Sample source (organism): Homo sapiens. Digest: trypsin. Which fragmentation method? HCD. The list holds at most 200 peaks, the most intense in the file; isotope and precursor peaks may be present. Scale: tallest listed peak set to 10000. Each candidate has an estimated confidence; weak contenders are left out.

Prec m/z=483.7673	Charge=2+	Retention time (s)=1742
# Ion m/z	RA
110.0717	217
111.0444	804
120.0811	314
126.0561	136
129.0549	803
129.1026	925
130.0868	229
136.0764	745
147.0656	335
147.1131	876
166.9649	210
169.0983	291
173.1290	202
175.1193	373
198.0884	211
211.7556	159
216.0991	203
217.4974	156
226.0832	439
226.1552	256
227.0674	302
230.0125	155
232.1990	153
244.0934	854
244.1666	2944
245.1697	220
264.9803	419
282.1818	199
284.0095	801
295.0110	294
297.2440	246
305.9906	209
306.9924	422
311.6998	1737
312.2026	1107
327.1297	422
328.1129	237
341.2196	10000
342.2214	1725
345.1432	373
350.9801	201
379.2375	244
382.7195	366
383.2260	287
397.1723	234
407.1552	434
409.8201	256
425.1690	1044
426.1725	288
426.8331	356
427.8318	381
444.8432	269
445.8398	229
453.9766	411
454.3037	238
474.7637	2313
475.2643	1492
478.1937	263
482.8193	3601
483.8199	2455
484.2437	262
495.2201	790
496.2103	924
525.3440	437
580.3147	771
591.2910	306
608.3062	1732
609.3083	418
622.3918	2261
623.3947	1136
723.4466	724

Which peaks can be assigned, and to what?
147.1131,y1 +K
244.1666,y2 +P
341.2196,y3 +P
454.3037,y4 +L
525.3440,y5 +A
622.3918,y6 +P
311.6998,y6²⁺
723.4466,y7 +T
244.0934,b2 +QD
345.1432,b3 +T
129.1026,y1-H2O
130.0868,y1-NH3
226.1552,y2-H2O
226.0832,b2-H2O
227.0674,b2-NH3
327.1297,b3-H2O
328.1129,b3-NH3
425.1690,b4-NH3
495.2201,b5-H2O
496.2103,b5-NH3
608.3062,b6-H2O
216.0991,a2
474.7637,precursor-H2O²⁺
169.0983,internal PA
282.1818,internal PAL
379.2375,internal PALP
245.1697,y2 M+1
312.2026,y6²⁺ M+1
342.2214,y3 M+1
426.1725,b4-NH3 M+1
475.2643,precursor-H2O²⁺ M+1
609.3083,b6-H2O M+1
623.3947,y6 M+1

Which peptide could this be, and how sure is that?
QDTPALPPK
Probability correct: 0.99

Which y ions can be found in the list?
y1, y2, y3, y4, y5, y6 and y7.